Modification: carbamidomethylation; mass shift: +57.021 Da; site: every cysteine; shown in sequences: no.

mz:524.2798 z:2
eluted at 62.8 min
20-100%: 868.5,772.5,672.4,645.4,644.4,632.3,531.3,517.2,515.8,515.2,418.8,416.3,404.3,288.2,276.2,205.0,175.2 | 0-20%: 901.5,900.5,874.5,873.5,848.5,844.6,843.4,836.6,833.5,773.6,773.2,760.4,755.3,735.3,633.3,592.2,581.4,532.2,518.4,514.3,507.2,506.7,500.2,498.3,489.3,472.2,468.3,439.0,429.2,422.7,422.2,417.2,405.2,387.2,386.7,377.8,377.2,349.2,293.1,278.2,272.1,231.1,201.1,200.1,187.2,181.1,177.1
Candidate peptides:
1. FGAQLDQIR | 99%
Mods: none
Precursor error: -5.6 ppm
Cleavages seen: 8 of 8
Source protein: Metalloendopeptidase (AB1Y20_018467, A0AB34JNE4)
Residues: 30-38
Taxon: Prymnesium parvum
Neutral mass: 1046.545 Da
Residues whose order the peaks leave open: none
Interpreted peaks: 175.2 -> y1; 288.2 -> y2; 416.3 -> y3; 531.3 -> y4; 644.4 -> y5; 772.5 -> y6; 386.7 -> y6++; 843.4 -> y7; 422.2 -> y7++; 900.5 -> y8; 205.0 -> b2; 276.2 -> b3; 404.3 -> b4; 517.2 -> b5; 632.3 -> b6; 760.4 -> b7; 873.5 -> b8; 514.3 -> y4-NH3; 755.3 -> y6-NH3; 377.8 -> y6-H2O++; 187.2 -> b2-H2O; 387.2 -> b4-NH3; 500.2 -> b5-NH3; 177.1 -> a2; 489.3 -> a5; 515.2 -> precursor-H2O++; 405.2 -> b4 M+1; 417.2 -> y3 M+1; 532.2 -> y4 M+1; 633.3 -> b6 M+1; 645.4 -> y5 M+1; 844.6 -> y7 M+1; 874.5 -> b8 M+1

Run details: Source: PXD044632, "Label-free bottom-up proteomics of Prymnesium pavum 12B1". Sample organism: Prymnesium parvum. Recorded for this sample: strain: 12B1; material: lyophilized cell pellet; extract: tryptic peptides (urea/SDS lysate). For digestion, trypsin was used. Spectra were recorded on Orbitrap Fusion using CID fragmentation. Low-resolution MS/MS; allow 0.5 m/z on fragment masses.